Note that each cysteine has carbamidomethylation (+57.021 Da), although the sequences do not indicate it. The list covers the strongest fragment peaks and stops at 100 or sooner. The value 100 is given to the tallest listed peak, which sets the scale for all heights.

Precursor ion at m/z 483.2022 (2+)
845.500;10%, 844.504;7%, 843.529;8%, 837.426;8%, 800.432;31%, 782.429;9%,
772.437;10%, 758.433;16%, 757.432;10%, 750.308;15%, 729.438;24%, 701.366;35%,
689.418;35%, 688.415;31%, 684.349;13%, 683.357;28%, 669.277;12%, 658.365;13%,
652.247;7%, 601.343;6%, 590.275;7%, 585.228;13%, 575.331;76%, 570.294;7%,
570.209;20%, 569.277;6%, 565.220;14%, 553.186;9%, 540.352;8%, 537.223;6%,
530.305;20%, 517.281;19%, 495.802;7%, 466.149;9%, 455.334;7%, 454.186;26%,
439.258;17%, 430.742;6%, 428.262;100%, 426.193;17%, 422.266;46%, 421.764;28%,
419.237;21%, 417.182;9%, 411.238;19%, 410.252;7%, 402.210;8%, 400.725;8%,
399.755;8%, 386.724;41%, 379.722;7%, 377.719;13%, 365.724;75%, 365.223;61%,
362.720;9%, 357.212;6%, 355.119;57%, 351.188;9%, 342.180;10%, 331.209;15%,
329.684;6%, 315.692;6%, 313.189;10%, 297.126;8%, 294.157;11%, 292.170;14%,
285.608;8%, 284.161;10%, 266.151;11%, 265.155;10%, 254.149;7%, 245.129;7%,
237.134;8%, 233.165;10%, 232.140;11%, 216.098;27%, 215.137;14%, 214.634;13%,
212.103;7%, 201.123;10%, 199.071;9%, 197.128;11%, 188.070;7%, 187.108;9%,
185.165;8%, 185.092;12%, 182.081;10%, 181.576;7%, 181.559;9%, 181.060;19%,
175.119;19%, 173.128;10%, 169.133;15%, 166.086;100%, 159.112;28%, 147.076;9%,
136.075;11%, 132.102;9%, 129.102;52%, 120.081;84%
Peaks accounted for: 120.081 = imm. F; 166.086 = y1; 199.071 = b2-NH3; 216.098 = b2; 285.608 = b5^2; 297.126 = y2; 553.186 = b5-NH3; 570.209 = b5; 590.275 = y5; 652.247 = b6-NH3; 669.277 = b6; 750.308 = y6
First choice: SQCGHVMF (0.95)
Formula: C40H60N12O12S2
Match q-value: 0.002
Species: Homo sapiens
Stretches of unproven order: S1-Q2, G4-H5

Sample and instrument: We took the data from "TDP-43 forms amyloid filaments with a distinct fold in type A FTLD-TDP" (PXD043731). Sample source (organism): Homo sapiens. The sample was digested using chymotrypsin. Spectra were acquired by HCD fragmentation; the instrument was Orbitrap Eclipse.